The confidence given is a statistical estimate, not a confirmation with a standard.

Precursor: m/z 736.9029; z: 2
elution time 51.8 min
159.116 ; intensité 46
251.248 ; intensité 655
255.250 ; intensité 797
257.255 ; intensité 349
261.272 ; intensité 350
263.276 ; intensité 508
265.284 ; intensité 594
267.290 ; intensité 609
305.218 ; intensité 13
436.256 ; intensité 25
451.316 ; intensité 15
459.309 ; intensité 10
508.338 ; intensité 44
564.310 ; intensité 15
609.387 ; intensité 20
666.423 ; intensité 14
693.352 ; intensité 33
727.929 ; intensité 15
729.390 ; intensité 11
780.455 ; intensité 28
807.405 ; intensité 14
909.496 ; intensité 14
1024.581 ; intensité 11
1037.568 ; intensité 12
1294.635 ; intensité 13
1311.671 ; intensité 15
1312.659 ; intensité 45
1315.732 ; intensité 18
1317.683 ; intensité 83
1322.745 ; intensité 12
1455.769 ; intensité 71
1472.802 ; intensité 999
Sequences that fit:
* [TMTpro]-MQENGTGK[TMTpro] - 90%
Modifications: a TMTpro tag on the N-terminus and a TMTpro tag on K8; Theoretical neutral mass: 1471.7950 Da; Explained intensity: 23%; Cleavages seen: 7 of 7; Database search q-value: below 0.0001; Protein match: Ribosomal L1 domain-containing protein 1 (Rsl1d1, G3GWL7); Protein positions: 362-369; Taxon: Cricetulus griseus; Residues whose order the peaks leave open: none
Peak assignments: 436.256 is b(1); 451.316 is y(1); 508.338 is y(2); 564.310 is b(2); 609.387 is y(3); 666.423 is y(4); 693.352 is b(3); 780.455 is y(5); 807.405 is b(4); 909.496 is y(6); 1037.568 is y(7); 1472.802 is precursor

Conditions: Organism of origin: Cricetulus griseus. The sample was digested using trypsin. The instrument used was timsTOF Pro.